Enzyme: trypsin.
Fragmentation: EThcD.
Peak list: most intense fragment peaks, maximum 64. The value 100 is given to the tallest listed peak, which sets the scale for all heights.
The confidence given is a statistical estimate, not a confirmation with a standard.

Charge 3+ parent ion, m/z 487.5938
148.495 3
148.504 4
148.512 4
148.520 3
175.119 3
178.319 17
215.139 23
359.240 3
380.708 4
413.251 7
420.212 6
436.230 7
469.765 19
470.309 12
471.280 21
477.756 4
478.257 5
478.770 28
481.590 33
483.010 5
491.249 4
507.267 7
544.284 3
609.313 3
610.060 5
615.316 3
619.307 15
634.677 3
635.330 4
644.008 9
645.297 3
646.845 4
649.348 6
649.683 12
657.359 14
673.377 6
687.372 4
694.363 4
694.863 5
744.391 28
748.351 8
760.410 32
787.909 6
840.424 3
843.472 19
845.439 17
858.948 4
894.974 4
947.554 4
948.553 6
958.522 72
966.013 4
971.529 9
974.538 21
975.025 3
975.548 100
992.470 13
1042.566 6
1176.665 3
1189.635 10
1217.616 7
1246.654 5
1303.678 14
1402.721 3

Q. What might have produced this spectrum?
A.
  QVKPFPEQAFGGR (confident, 99%)

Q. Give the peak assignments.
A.
  175.12 y1
  420.21 z4
  436.23 y4
  470.31 c4
  477.76 b8(2+)
  481.59 prec-H2O(3+)
  491.25 z5
  507.27 y5
  609.31 z11(2+)
  615.32 b11(2+)
  619.31 z6
  635.33 y6
  748.35 z7
  843.47 c7
  971.53 c8
  992.47 z9
  1042.57 c9
  1189.64 c10
  1217.62 z11
  1246.65 c11
  1303.68 c12